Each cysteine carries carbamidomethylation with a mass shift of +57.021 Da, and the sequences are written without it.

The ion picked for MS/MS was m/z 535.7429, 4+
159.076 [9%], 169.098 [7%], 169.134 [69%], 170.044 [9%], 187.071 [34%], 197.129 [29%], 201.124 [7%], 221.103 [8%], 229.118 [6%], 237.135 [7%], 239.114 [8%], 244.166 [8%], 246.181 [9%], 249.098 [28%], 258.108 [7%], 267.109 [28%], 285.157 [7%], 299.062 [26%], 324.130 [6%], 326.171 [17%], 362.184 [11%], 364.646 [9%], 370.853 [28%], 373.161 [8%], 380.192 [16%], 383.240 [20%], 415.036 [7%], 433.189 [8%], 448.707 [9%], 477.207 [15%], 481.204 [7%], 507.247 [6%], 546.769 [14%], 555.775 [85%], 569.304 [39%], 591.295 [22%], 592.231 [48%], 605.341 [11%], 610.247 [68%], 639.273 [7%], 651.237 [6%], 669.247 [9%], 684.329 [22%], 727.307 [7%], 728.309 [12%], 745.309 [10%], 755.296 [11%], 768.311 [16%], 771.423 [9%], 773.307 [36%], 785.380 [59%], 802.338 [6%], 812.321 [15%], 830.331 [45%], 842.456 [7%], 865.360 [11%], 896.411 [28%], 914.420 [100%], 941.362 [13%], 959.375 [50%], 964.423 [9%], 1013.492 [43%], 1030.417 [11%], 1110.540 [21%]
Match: EHLDDYGEAPVETDGEHVK
Match probability: 0.99
PTMs: none; Molecular formula: C91H134N24O36; Theoretical neutral mass: 2138.9393 Da; Error: +1.5 ppm; Matched intensity: 85%; Source protein: Ski-like protein (SKIL, P12757); Protein's organism: Homo sapiens; Stretches of unproven order: E1-H2, G15-E16, V18-K19
Marked peaks:
m/z 159.076: int(GE-28)
m/z 169.098: int(AP)
m/z 169.134: int(PV-28)
m/z 187.071: int(GE)
m/z 197.129: int(PV)
m/z 201.124: int(LD-28)
m/z 229.118: int(LD)
m/z 237.135: int(HV)
m/z 239.114: a2
m/z 246.181: y2
m/z 249.098: b2-18
m/z 258.108: int(GEA)
m/z 267.109: b2
m/z 285.157: y5^2+
m/z 324.130: int(GEH)
m/z 326.171: int(PVE)
m/z 362.184: b3-18
m/z 370.853: y10^3+
m/z 380.192: b3
m/z 383.240: y3
m/z 448.707: y8-18^2+
m/z 477.207: b4-18
m/z 481.204: int(HLDD)
m/z 507.247: y9^2+
m/z 546.769: y10-18^2+
m/z 555.775: y10^2+
m/z 569.304: y5
m/z 591.295: y11^2+
m/z 592.231: b5-18
m/z 610.247: b5
m/z 684.329: y6
m/z 755.296: b6-18
m/z 773.307: b6
m/z 785.380: y7
m/z 802.338: a7
m/z 812.321: b7-18
m/z 830.331: b7
m/z 896.411: y8-18
m/z 914.420: y8
m/z 941.362: b8-18
m/z 959.375: b8
m/z 1013.492: y9
m/z 1030.417: b9
m/z 1110.540: y10

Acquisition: Species sampled: Homo sapiens. Peptides were generated by digestion with trypsin. Fragment ions were generated by HCD.